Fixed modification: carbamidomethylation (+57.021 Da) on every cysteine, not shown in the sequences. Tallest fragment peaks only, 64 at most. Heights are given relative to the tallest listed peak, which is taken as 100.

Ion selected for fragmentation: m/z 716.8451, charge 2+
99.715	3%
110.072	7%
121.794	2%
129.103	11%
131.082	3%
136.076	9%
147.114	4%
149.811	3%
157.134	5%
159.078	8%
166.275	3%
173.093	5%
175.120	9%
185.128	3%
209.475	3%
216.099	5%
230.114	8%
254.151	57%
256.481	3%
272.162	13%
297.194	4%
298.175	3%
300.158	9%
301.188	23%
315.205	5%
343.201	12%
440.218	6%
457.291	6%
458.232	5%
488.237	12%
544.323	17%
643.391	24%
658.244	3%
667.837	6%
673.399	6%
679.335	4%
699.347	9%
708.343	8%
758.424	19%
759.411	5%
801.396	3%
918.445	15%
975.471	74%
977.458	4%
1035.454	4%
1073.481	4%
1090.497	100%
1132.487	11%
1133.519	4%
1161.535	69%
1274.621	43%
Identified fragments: 147.114 is y1, 301.188 is y3, 457.291 is y4, 544.323 is y5, 643.391 is y6, 758.424 is y7, 918.445 is y8, 975.471 is y9, 488.237 is y9^2, 1090.497 is y10, 1161.535 is y11, 1274.621 is y12, 159.078 is b2, 272.162 is b3, 343.201 is b4, 458.232 is b5, 129.103 is y1-H2O, 1073.481 is y10-NH3, 679.335 is y13-H2O^2, 254.151 is b3-H2O, 440.218 is b5-H2O, 131.082 is a2, 315.205 is a4, 708.343 is parent-NH3^2, 157.134 is internal LA-CO, 185.128 is internal LA, 300.158 is internal LAD
Peptide: GTLADGCDVSRPGK
Match confidence: firm
Also possible: nothing close
Precursor error: -1.4 ppm
Matched intensity: 82%
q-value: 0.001
Cleavage: one end was not made by the enzyme
Residues the ladder does not order: G1-T2, P12-G13

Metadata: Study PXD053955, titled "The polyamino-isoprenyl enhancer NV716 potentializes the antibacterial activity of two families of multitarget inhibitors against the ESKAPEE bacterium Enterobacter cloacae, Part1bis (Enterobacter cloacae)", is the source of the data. The biological source of the sample is Enterobacter cloacae. Experimental condition: strain: ATCC 23355; material: cell lysate; extract: streptavidin enrichment of click-labelled proteins. Protein digestion was performed with trypsin. Which instrument? Q Exactive Plus. Processing: isotope clusters collapsed and converted to charge 1; other peaks left as measured.